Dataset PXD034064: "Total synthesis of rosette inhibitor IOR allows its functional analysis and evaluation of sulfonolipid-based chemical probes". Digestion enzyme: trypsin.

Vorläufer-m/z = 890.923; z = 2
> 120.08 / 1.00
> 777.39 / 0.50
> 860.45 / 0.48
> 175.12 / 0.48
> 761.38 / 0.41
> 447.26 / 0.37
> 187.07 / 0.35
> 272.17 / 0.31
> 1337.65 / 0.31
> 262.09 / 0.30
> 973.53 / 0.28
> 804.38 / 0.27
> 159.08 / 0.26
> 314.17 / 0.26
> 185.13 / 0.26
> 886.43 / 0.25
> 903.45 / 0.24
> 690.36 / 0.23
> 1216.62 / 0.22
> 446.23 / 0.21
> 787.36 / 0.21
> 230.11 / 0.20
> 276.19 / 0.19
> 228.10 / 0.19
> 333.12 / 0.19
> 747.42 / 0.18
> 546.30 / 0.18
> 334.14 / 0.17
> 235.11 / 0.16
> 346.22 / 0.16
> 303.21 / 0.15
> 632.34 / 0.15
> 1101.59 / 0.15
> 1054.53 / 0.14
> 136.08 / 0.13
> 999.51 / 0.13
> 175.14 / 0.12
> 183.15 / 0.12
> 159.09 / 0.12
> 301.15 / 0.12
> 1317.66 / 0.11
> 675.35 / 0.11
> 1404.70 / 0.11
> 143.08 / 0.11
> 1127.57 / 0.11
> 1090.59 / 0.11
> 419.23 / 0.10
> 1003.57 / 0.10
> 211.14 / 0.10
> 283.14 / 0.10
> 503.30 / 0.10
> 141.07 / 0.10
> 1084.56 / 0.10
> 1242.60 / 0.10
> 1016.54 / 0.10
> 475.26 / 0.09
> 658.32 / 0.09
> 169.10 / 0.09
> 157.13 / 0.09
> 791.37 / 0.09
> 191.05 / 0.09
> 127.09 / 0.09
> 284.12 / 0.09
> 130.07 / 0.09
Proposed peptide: not identified
Measured neutral mass: 1779.831 Da